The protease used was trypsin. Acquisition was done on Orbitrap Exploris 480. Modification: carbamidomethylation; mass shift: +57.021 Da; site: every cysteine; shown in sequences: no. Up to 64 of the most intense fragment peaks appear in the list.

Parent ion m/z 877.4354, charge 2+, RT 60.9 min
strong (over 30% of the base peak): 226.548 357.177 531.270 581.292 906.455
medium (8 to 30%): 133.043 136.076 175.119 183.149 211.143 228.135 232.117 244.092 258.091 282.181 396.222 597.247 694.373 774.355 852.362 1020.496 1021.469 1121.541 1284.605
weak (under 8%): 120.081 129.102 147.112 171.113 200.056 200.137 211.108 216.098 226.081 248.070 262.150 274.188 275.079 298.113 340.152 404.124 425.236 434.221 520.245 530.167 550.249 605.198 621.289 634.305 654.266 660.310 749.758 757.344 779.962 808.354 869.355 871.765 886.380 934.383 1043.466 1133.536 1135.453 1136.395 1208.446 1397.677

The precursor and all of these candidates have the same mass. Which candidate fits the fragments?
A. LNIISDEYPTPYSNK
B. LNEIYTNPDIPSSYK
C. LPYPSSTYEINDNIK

B; LNEIYTNPDIPSSYK. The matched b and y ions number 2 for A, 10 for B and 2 for C.

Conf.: almost certain, 99%
Peaks accounted for: 129.102 is y1-H2O+, 136.076 is imm Y, 147.112 is y1+, 200.137 is a2+, 211.108 is b2-NH3+, 228.135 is b2+, 340.152 is b3-NH3+, 357.177 is b3+, 581.292 is y5+, 694.373 is y6+, 906.455 is y8+, 1020.496 is y9+, 1043.466 is b9-NH3+, 1121.541 is y10+, 1284.605 is y11+, 1397.677 is y12+